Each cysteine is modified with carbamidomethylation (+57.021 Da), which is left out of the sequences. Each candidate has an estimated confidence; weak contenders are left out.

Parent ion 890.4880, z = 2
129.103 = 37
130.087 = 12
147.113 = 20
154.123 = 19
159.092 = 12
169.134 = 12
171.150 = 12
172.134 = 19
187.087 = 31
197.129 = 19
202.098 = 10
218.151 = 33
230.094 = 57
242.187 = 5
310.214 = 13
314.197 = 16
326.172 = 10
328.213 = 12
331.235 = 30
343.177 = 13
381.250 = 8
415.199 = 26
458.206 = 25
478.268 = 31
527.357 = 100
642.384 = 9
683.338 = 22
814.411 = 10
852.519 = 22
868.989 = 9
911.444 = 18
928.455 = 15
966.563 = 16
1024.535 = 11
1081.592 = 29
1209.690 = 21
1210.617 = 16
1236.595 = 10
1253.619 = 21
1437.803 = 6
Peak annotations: y1 +K = 147.113, y2 +A = 218.151, y3 +L = 331.235, y5 +PV = 527.357, y6 +D = 642.384, y8 +PL = 852.519, y9 +N = 966.563, y10 +D = 1081.592, y11 +K = 1209.690, y13 +DL = 1437.803, b1 +(+43.01)-W = 230.094, b2 +L = 343.177, b3 +D = 458.206, b6 +LKD = 814.411, b7 +N = 928.455, b10 +PLD = 1253.619, y1-H2O = 129.103, y1-NH3 = 130.087, b10-NH3 = 1236.595, a1 = 202.098, internal-PV-CO = 169.134, internal-PV = 197.129, internal-LK = 242.187, internal-PVL = 310.214, internal-PLD = 326.172, internal-PVLA = 381.250, imm. W = 159.092
Top hit: (+43.01)-WLDLKDNPLDPVLAK
Reliability: favoured
Measured neutral mass: 1778.961 Da

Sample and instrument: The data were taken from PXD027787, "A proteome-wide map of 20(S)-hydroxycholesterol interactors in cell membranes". Organism of origin: Mus musculus. Biotinylated probe pulldowns from NIH3T3 cell lysates; on-bead reduction, alkylation and trypsin digestion; C18 stage-tip desalting; TMT6/TMT10 labelling or label-free; Orbitrap Eclipse with real-time search and Q Exactive HF. Experimental condition: strain: NIH3T3; material: cell lysate; extract: biotinylated 20(S)-hydroxycholesterol probe pulldown. Proteins were cut into peptides with trypsin. The fragmentation method was HCD.